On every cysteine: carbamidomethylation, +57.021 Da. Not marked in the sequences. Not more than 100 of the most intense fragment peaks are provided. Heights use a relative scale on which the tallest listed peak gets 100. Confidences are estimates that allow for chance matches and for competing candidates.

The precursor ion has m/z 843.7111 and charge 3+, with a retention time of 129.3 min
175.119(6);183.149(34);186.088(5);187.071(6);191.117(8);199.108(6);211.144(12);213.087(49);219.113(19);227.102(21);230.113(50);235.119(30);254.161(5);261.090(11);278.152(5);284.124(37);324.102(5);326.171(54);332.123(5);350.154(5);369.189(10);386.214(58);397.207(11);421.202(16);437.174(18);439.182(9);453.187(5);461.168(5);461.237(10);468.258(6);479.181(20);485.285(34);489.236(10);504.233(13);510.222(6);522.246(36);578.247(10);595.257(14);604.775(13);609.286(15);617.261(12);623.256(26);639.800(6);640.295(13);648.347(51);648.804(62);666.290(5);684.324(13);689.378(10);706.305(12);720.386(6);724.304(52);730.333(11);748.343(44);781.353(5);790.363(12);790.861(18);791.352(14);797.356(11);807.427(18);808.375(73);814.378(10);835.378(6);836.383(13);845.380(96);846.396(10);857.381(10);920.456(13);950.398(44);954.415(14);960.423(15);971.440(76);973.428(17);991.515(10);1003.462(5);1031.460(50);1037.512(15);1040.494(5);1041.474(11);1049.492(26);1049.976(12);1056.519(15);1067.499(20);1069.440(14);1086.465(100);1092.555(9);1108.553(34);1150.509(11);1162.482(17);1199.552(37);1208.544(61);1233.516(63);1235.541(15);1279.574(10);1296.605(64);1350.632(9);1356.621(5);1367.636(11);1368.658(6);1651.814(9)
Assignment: SDPHWTPEPDAPLDYCYVRPN (prob. 99%)
Mods: only the fixed ones
Formula: C113H157N29O36S
Monoisotopic mass: 2528.1067 Da
Error: +1.9 ppm
Matched intensity: 65%
Source protein: Cysteine-rich protein 2-binding protein (KAT14, Q9H8E8)
Position in protein: 626-646
Species: Homo sapiens
Precursor neutral mass: 2528.111 Da
Residues whose order the peaks leave open: S1-H4, P7-E8, P9-D10, P20-N21
Explained peaks: 183.149 = int(PL-CO) | 187.071 = int(DA) | 199.108 = int(TP) | 211.144 = int(PL) | 213.087 = y2-NH3 | 227.102 = int(PE) | 230.113 = y2 | 235.119 = int(PH) | 254.161 = int(RP) | 284.124 = int(PDA) | 324.102 = int(YC) | 326.171 = int(PLD) | 369.189 = y3-NH3 | 386.214 = y3 | 397.207 = int(DAPL) | 437.174 = b4 | 439.182 = int(PEPD) | 468.258 = y4-NH3 | 485.285 = y4 | 489.236 = int(PLDY) | 510.222 = int(PEPDA) | 522.246 = int(PHWT) | 595.257 = a5 | 609.286 = int(PDAPLD) | 617.261 = b11²⁺ | 623.256 = b5 | 639.800 = y10-H2O²⁺ | 640.295 = y10-NH3²⁺ | 648.347 = y5 | 648.804 = y10²⁺ | 684.324 = y11²⁺ | 724.304 = b6 | 748.343 = int(PHWTPE) | 781.353 = y13-H2O²⁺ | 790.363 = y13²⁺ | 790.861 = y13²⁺+i | 791.352 = y6-NH3 | 808.375 = y6 | 950.398 = b8 | 954.415 = y7-NH3 | 971.440 = y7 | 1069.440 = y8-NH3 | 1086.465 = y8 | 1150.509 = b19²⁺ | 1162.482 = b10 | 1199.552 = y9 | 1233.516 = b11 | 1279.574 = y10-NH3 | 1296.605 = y10 | 1367.636 = y11

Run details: This sample is of Homo sapiens origin. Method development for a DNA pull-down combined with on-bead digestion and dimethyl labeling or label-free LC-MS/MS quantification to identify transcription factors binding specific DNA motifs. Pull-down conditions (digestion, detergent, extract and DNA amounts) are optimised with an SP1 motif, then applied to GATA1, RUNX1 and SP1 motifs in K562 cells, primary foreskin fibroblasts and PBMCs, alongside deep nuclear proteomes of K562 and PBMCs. Experimental condition: material: peripheral blood mononuclear cell nuclear extract; treatment: none (nuclear proteome); extract: nuclear extract, FASP digest; method: label-free, SAX fractionation; fraction: SAX pH 3. Fragmentation was carried out by HCD.